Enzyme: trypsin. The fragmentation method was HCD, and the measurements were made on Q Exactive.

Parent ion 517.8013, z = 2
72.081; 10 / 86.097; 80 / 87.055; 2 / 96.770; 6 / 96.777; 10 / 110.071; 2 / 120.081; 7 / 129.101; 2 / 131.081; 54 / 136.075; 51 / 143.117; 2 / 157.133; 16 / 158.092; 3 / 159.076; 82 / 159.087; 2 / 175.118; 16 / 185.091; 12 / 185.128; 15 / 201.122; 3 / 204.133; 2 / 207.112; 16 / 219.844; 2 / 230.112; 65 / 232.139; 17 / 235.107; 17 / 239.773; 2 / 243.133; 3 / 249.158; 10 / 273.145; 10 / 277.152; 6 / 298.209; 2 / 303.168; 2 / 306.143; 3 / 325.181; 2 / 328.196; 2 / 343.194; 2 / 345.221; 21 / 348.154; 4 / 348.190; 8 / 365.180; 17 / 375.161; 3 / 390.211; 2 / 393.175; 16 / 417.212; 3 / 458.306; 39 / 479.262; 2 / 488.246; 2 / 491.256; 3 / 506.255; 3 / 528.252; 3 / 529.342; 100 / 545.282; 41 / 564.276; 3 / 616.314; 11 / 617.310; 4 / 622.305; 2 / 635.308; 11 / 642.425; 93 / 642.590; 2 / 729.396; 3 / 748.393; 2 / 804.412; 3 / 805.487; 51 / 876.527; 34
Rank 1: SAAYLALLGR
Reliability: 99%
PTMs: none | Chemical formula: C47H79N13O13 | Calculated monoisotopic mass: 1033.5920 Da | Precursor error: -3.8 ppm | Matched intensity: 82% | Bonds covered: 8 of 9 | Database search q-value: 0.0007 | Neutral mass: 1033.588 Da
Fragment assignments: y1 at 175.12, y2 at 232.14, y3 at 345.22, y4 at 458.31, y5 at 529.34, y6 at 642.43, y7 at 805.49, y8 at 876.53, b2 at 159.08, b3 at 230.11, b4 at 393.18, b5 at 506.26, y1-NH3 at 158.09, y3-NH3 at 328.20, b4-H2O at 375.16, b5-H2O at 488.25, a2 at 131.08, a4 at 365.18, int LA-CO at 157.13, int LA at 185.13, int AY-CO at 207.11, int AY at 235.11, int YL-CO at 249.16, int YL at 277.15, int LAL at 298.21, int AAY at 306.14, int AYL at 348.19, imm. L/I at 86.10, imm. Y at 136.08